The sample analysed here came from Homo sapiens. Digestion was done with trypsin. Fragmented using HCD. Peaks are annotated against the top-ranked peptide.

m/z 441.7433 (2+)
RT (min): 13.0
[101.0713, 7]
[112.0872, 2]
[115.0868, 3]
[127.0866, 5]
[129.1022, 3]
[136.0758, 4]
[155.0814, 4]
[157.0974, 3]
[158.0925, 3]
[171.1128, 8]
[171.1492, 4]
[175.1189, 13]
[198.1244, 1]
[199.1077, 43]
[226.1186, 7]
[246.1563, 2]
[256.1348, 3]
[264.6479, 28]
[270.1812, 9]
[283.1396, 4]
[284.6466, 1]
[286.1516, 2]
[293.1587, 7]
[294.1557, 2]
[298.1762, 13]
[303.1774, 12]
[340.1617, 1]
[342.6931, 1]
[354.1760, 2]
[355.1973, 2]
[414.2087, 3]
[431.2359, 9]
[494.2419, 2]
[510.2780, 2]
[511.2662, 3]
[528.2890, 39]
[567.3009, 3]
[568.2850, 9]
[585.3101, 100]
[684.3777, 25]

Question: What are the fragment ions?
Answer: 175.1189 = y1 | 246.1563 = y2 | 303.1774 = y3 | 431.2359 = y4 | 528.2890 = y5 | 264.6479 = y5(2+) | 585.3101 = y6 | 293.1587 = y6(2+) | 684.3777 = y7 | 342.6931 = y7(2+) | 199.1077 = b2 | 298.1762 = b3 | 355.1973 = b4 | 158.0925 = y1-NH3 | 286.1516 = y3-NH3 | 414.2087 = y4-NH3 | 511.2662 = y5-NH3 | 256.1348 = y5-NH3(2+) | 568.2850 = y6-NH3 | 284.6466 = y6-NH3(2+) | 171.1128 = a2 | 270.1812 = a3 | 127.0866 = internal GP-CO | 129.1022 = internal VG-CO | 155.0814 = internal GP | 157.0974 = internal VG | 198.1244 = internal PQ-CO | 226.1186 = internal PQ | 283.1396 = internal GPQ | 340.1617 = internal GPQG | 354.1760 = internal PQGA | 101.0713 = imm(Q) | 112.0872 = imm(R-NH3)

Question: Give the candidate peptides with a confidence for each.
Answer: [Acetyl]-GVVGPQGAR
Probability: 0.99

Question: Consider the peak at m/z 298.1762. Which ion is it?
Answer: What appears at m/z 298.1762 is b3, namely the first 3 residues (GVV), charge 1+.

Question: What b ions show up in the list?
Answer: b2, b3 and b4.

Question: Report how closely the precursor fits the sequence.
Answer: Theoretical m/z = 441.7432, thus error = +0.1 ppm.